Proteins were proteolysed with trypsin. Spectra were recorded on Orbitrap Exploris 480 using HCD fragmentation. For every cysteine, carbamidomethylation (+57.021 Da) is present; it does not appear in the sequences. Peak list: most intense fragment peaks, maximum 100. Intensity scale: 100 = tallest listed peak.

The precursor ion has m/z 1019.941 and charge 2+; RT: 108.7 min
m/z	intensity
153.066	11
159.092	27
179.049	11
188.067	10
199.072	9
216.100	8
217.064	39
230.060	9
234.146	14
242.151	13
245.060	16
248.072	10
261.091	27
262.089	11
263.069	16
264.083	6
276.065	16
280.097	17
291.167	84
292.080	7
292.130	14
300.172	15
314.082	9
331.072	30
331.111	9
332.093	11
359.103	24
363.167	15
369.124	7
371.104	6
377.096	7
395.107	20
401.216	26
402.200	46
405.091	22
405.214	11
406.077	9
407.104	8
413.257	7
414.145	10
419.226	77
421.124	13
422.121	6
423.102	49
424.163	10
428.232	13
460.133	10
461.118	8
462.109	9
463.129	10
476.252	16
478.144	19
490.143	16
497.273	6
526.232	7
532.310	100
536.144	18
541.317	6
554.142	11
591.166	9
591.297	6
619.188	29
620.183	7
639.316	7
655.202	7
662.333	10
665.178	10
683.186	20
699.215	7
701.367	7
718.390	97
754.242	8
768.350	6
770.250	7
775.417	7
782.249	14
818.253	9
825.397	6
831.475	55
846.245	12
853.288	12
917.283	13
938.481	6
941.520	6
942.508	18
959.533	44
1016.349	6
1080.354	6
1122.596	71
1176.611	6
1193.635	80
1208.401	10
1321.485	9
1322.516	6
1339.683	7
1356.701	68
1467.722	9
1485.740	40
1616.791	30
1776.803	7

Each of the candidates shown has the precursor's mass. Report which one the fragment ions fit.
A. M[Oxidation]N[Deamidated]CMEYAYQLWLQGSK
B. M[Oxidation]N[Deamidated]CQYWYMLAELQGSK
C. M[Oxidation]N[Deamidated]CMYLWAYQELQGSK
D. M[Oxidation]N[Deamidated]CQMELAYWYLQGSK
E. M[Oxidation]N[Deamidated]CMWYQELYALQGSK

A - M[Oxidation]N[Deamidated]CMEYAYQLWLQGSK. How many b and y ions does each candidate match? 22 for A, 8 for B, 11 for C, 8 for D and 10 for E.

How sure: near certain, 99%
Peak labels:
immonium W: 159.092
b2-64: 199.072
y2: 234.146
internal QL: 242.151
b2-18: 245.060
internal N[Deamidated]C-28: 248.072
internal ME: 261.091
b2: 263.069
internal CM-28: 264.083
internal N[Deamidated]C: 276.065
y3: 291.167
internal CM: 292.080
internal YQ: 292.130
internal LW: 300.172
b3-64: 359.103
internal AYQ: 363.167
a3: 395.107
y4-18: 401.216
y4-17: 402.200
b3-18: 405.091
internal YQL: 405.214
b3-17: 406.077
internal N[Deamidated]CM: 407.104
internal LWL: 413.257
y4: 419.226
internal CME: 421.124
b3: 423.102
internal QLW: 428.232
internal AYQL: 476.252
b4-64: 490.143
internal YAYQ: 526.232
y5: 532.310
internal QLWL: 541.317
b4: 554.142
internal YQLW: 591.297
b5-64: 619.188
b5-18: 665.178
b5: 683.186
y6-17: 701.367
y6: 718.390
b6-64: 782.249
a6: 818.253
y7: 831.475
b6: 846.245
b7-64: 853.288
b7: 917.283
y8-18: 941.520
y8-17: 942.508
y8: 959.533
b8-64: 1016.349
b8: 1080.354
y9: 1122.596
y10-17: 1176.611
y10: 1193.635
b9: 1208.401
b10: 1321.485
y11-17: 1339.683
y11: 1356.701
y12-18: 1467.722
y12: 1485.740
y13: 1616.791
y14: 1776.803